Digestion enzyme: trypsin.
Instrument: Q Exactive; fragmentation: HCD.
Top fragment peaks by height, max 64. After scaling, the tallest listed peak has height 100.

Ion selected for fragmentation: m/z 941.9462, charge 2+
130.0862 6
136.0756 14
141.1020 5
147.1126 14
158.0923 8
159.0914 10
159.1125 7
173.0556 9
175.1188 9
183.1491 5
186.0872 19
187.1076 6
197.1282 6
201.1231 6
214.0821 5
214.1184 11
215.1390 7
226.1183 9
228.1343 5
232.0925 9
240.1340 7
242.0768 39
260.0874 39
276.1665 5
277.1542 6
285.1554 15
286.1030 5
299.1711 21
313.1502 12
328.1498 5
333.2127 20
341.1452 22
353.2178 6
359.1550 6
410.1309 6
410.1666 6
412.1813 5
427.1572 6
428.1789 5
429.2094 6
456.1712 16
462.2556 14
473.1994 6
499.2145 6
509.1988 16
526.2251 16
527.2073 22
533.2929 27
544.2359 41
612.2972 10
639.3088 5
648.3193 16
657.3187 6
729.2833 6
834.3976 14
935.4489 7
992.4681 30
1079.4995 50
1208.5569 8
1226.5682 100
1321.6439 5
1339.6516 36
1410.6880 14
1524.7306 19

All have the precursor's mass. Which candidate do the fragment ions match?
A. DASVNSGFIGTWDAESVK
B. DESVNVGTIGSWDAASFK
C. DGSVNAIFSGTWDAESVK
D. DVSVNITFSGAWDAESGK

Pick C, DGSVNAIFSGTWDAESVK. In terms of matched b and y ions, the counts are 8 for A, 1 for B, 19 for C and 1 for D.

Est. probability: 99%
Peak annotations:
147.1126: y1+
333.2127: y3+
462.2556: y4+
533.2929: y5+
648.3193: y6+
834.3976: y7+
935.4489: y8+
992.4681: y9+
1079.4995: y10+
1226.5682: y11+
1339.6516: y12+
1410.6880: y13+
1524.7306: y14+
173.0556: b2+
260.0874: b3+
359.1550: b4+
473.1994: b5+
544.2359: b6+
657.3187: b7+
130.0862: y1-NH3+
1208.5569: y11-H2O+
1321.6439: y12-H2O+
242.0768: b3-H2O+
341.1452: b4-H2O+
456.1712: b5-NH3+
526.2251: b6-H2O+
527.2073: b6-NH3+
639.3088: b7-H2O+
232.0925: a3+
158.0923: int NA-CO
159.1125: int SV-CO
186.0872: int NA
187.1076: int SV
214.1184: int VN
285.1554: int VNA
299.1711: int NAI
159.0914: W immonium